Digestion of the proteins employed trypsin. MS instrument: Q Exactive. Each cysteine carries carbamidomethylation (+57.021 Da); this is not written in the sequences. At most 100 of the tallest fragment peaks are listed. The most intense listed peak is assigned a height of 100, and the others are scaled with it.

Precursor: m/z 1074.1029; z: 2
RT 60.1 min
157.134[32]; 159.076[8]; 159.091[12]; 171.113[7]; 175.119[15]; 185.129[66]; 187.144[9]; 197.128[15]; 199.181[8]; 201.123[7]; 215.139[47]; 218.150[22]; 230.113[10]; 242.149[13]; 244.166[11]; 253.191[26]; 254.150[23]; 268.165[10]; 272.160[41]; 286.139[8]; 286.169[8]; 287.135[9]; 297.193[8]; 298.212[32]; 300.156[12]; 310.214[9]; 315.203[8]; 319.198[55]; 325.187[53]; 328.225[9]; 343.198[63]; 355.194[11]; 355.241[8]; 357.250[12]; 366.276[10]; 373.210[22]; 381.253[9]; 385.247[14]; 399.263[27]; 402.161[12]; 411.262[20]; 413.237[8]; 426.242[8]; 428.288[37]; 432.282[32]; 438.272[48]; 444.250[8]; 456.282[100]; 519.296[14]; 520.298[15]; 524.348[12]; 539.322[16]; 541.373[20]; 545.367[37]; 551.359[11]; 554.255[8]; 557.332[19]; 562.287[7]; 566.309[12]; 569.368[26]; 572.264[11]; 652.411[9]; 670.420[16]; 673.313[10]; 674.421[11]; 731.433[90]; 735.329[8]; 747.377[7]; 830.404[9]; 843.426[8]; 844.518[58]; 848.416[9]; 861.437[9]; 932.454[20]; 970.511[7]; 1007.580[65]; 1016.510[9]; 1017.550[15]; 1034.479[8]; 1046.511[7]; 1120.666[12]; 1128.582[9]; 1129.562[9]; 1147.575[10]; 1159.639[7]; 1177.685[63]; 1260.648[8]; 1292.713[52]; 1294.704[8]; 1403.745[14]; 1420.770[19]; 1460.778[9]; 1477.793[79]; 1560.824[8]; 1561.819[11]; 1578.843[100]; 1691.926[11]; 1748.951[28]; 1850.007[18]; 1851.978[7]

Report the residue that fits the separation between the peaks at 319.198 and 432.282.
Observed 113.084, residue mass 113.084, matched to leucine or isoleucine (L/I).

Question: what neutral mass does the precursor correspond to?
Neutral mass = 2 × (m/z − 1.00728) = 2146.191 Da.

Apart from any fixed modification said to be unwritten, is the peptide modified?
No reportable modification.

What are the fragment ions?
218.15,y2
319.20,y3
432.28,y4
545.37,y5
731.43,y7
844.52,y8
1007.58,y9
1120.67,y10
1177.69,y11
1292.71,y12
1420.77,y13
1477.79,y14
1578.84,y15
1691.93,y16
1748.95,y17
1850.01,y18
185.13,b2
298.21,b3
399.26,b4
456.28,b5
569.37,b6
670.42,b7
201.12,y2-NH3
1403.75,y13-NH3
1460.78,y14-NH3
1560.82,y15-H2O
1561.82,y15-NH3
381.25,b4-H2O
438.27,b5-H2O
551.36,b6-H2O
652.41,b7-H2O
157.13,a2
428.29,a5
541.37,a6
159.08,internal TG
171.11,internal GI
187.14,internal IT-CO
197.13,internal IT-H2O
215.14,internal IT
254.15,internal ITG-H2O
272.16,internal ITG
286.14,internal DGL
287.14,internal TGQ
300.16,internal LGE
310.21,internal LIT-H2O
328.23,internal LIT
373.21,internal TGIT
385.25,internal LITG
402.16,internal TGQD
413.24,internal LGEL

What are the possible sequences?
{"ALITGITGQDGLYLGELLTAK": "99%"}

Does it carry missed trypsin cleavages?
No missed cleavages.

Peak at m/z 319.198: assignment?
The identity of the m/z 319.198 peak is y3: the last 3 residues (TAK), charge 1+.

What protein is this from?
GDP-mannose 4,6-dehydratase (gmd, Q0RP29), residues 39 to 59.